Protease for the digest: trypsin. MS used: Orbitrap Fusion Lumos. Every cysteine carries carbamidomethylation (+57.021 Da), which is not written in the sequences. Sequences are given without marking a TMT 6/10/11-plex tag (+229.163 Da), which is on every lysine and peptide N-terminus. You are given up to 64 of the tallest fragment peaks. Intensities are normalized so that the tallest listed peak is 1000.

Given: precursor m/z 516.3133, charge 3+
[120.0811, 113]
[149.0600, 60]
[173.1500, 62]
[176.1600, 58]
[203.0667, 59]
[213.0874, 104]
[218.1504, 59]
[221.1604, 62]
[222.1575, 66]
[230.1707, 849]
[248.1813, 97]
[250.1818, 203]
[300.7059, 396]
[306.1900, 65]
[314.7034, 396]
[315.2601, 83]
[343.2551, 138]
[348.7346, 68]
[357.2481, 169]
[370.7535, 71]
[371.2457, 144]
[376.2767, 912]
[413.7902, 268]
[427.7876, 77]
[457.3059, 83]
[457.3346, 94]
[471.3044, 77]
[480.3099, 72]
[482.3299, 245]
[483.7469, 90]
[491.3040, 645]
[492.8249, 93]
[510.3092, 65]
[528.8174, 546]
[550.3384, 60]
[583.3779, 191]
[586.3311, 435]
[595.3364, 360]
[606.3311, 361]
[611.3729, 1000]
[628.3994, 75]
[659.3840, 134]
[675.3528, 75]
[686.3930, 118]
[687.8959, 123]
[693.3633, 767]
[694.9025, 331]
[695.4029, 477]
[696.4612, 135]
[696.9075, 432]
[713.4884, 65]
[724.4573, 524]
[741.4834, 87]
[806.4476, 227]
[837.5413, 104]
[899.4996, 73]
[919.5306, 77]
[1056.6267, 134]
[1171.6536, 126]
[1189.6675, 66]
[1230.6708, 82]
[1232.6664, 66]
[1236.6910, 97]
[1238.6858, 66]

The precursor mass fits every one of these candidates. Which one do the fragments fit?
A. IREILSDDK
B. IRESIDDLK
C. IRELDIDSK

A (IREILSDDK).

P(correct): 99%
Ions assigned:
- 376.2767: y1
- 491.3040: y2
- 606.3311: y3
- 693.3633: y4
- 806.4476: y5
- 919.5306: y6
- 343.2551: b1
- 250.1818: b2 2+
- 628.3994: b3
- 314.7034: b3 2+
- 741.4834: b4
- 371.2457: b4 2+
- 427.7876: b5 2+
- 471.3044: b6 2+
- 1056.6267: b7
- 528.8174: b7 2+
- 1171.6536: b8
- 586.3311: b8 2+
- 675.3528: y4-H2O
- 482.3299: b2-NH3
- 611.3729: b3-NH3
- 306.1900: b3-NH3 2+
- 724.4573: b4-NH3
- 837.5413: b5-NH3
- 315.2601: a1
- 713.4884: a4
- 510.3092: precursor-H2O 3+
- 203.0667: int SD
- 230.1707: whole tag